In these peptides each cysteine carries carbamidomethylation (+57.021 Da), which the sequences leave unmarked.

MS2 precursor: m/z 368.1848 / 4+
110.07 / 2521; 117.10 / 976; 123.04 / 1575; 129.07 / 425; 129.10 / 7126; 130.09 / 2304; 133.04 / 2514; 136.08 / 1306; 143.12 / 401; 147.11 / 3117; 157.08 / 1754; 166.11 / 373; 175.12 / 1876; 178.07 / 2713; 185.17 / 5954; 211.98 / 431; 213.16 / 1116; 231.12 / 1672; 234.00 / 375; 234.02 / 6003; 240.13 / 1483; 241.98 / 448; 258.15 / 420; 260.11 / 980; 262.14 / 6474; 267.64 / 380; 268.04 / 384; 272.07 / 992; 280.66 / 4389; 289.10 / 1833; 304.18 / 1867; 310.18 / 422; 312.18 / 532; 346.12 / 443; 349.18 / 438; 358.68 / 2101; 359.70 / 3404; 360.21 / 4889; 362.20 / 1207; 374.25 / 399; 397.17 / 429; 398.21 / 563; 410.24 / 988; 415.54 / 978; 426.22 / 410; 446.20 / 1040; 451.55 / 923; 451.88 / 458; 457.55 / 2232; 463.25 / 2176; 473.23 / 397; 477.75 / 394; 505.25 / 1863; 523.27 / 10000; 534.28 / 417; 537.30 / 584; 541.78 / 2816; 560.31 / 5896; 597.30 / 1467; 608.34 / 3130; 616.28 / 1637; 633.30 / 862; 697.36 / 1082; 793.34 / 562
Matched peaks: 147.11 -> y1 +K | 362.20 -> y3 +SQ | 463.25 -> y4 +T | 560.31 -> y5 +P | 280.66 -> y5 2+ | 697.36 -> y6 +H | 349.18 -> y6 2+ | 477.75 -> y8 2+ +EK | 541.78 -> y10 2+ +GA | 457.55 -> y12 3+ +CQ | 260.11 -> b2 +VC | 129.10 -> y1-H2O | 130.09 -> y1-NH3 | 258.15 -> y2-NH3 | 597.30 -> y11-NH3 2+ | 346.12 -> int CQG | 110.07 -> H immonium | 133.04 -> C(cam) immonium
Peptide: VCQGAEKHPTSQK
ID confidence: 0.99
Theoretical neutral mass: 1468.7093 Da
Mass error: +0.6 ppm
Backbone bonds with an ion: 9 of 12
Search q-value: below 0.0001
Protein match: Pyruvate kinase (pykA, Q9HW72)
Residues: 335-347
Organism: Pseudomonas aeruginosa
Order not fixed by the main ion series: G4-A5, E6-K7, S11-Q12

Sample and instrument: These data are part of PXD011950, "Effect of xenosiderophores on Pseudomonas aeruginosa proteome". Species sampled: Pseudomonas aeruginosa PAO1. The sample: strain: PAO1; material: cell lysate; medium: iron-starvation medium. Enzymatic digestion was performed using trypsin. The instrument in this experiment was Q Exactive.